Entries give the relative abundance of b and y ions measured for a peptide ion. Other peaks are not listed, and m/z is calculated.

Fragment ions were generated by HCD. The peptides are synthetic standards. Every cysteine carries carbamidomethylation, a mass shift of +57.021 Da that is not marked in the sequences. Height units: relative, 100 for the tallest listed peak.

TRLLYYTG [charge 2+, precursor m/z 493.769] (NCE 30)
177.087:77% y2
258.156:5% b2
324.197:2% b5^2+
340.150:5% y3
371.240:4% b3
405.729:2% b6^2+
456.253:12% b7^2+
484.324:32% b4
647.388:100% b5
810.451:93% b6

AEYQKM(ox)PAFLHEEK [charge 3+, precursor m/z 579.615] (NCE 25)
147.113:13% y1
201.087:47% b2
271.632:4% y4^2+
276.155:13% y2
328.174:6% y5^2+
364.150:4% b3
384.173:11% b6^2+
401.708:6% y6^2+
405.198:6% y3
432.700:6% b7^2+
468.218:21% b8^2+
485.753:19% y8^2+
492.209:4% b4
541.752:17% b9^2+
542.257:32% y4
559.271:9% y9^2+
598.294:2% b10^2+
620.304:13% b5
623.318:28% y10^2+
655.341:23% y5
666.824:4% b11^2+
687.348:17% y11^2+
731.345:15% b12^2+
767.339:21% b6
768.879:100% y12^2+
795.867:13% b13^2+
802.409:72% y6
833.401:11% y13^2+
873.446:6% y7
935.429:6% b8
970.499:21% y8
1082.498:2% b9
1117.535:2% y9
1195.582:2% b10

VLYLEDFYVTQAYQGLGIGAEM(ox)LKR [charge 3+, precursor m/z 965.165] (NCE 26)
175.119:22% y1
213.160:100% b2
376.223:92% b3
489.307:11% b4
495.774:6% y9^2+
580.826:8% y11^2+
618.350:6% b5
692.376:8% y5
726.387:6% y13^2+
733.377:14% b6
761.906:6% y14^2+
820.435:28% y7
825.935:14% y15^2+
876.459:64% y16^2+
880.445:11% b7
925.993:36% y17^2+
933.519:17% y8
990.540:28% y9
1007.525:50% y18^2+
1043.508:8% b8
1081.059:31% y19^2+
1138.573:44% y20^2+
1160.646:19% y11
1203.094:58% y21^2+
1259.636:36% y22^2+
1288.704:8% y12
1341.168:36% y23^2+
1451.767:11% y13
1522.805:6% y14

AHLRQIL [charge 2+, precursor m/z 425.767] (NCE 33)
132.102:14% y1
209.103:61% b2
239.648:3% b4^2+
245.186:3% y2
303.677:33% b5^2+
322.187:6% b3
360.219:5% b6^2+
390.248:52% y6^2+
478.288:11% b4
529.346:27% y4
606.347:20% b5
642.430:100% y5
719.431:4% b6
779.489:6% y6

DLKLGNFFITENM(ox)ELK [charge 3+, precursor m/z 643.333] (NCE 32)
147.113:21% y1
229.118:5% b2
260.197:10% y2
357.213:2% b3
389.239:6% y3
394.719:5% b7^2+
440.708:10% y7^2+
468.253:5% b8^2+
470.297:7% b4
497.250:4% y8^2+
536.275:11% y4
575.319:2% b10^2+
641.362:26% b6
650.318:29% y5
779.360:29% y6
788.430:69% b7
850.440:3% y14^2+
880.408:100% y7
935.499:30% b8
993.492:40% y8
1048.583:5% b9
1140.561:6% y9

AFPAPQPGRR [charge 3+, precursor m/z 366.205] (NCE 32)
175.119:21% y1
219.113:6% b2
243.151:11% y4^2+
307.180:5% y5^2+
355.706:100% y6^2+
388.242:1% y3
391.225:43% y7^2+
439.751:43% y8^2+
485.294:38% y4
613.353:4% y5
710.406:9% y6
781.443:2% y7

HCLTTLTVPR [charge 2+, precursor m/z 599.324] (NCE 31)
175.119:4% y1
272.172:14% y2
298.097:73% b2
371.240:4% y3
411.181:10% b3
472.288:12% y4
512.229:3% b4
530.795:2% y9^2+
585.372:11% y5
613.276:1% b5
686.420:20% y6
726.360:2% b6
787.467:55% y7
827.408:2% b7
900.551:100% y8
926.476:2% b8
1060.582:94% y9